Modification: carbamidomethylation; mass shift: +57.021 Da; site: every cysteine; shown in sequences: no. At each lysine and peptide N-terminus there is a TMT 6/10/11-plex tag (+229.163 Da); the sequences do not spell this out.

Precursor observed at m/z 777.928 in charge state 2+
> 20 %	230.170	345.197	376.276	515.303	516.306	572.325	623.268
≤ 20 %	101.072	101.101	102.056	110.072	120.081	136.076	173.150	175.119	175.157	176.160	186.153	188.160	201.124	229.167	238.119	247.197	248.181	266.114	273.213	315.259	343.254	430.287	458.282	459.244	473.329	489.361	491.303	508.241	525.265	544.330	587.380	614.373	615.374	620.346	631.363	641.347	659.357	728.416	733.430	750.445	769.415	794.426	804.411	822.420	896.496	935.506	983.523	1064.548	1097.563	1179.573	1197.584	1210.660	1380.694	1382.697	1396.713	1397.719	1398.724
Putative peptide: DLNSYLEDK
Conf.: high
Monoisotopic mass: 1553.8343 Da | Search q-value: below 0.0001 | Species: Mus musculus | Stretches of unproven order: none
Ions assigned:
tag ion 230.17
y1 376.28
b1 345.20
b3 572.33
b4 659.36
b2 458.28
b5 822.42
y2 491.30
a5 794.43
a2 430.29
y3 620.35
a4 631.36
y4 733.43
Imm-Y 136.08
b8 1179.57
b6 935.51
a3 544.33
b5-H2O 804.41
b4-H2O 641.35
b7 1064.55
y6 983.52
y5 896.50
Imm-E 102.06
p-NH3 2+ 769.42
y7 1097.56
y8 1210.66

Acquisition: Species of origin: Mus musculus. Conditions of this sample: material: skeletal muscle. Proteolytic enzyme: trypsin. MS instrument: Q Exactive HF.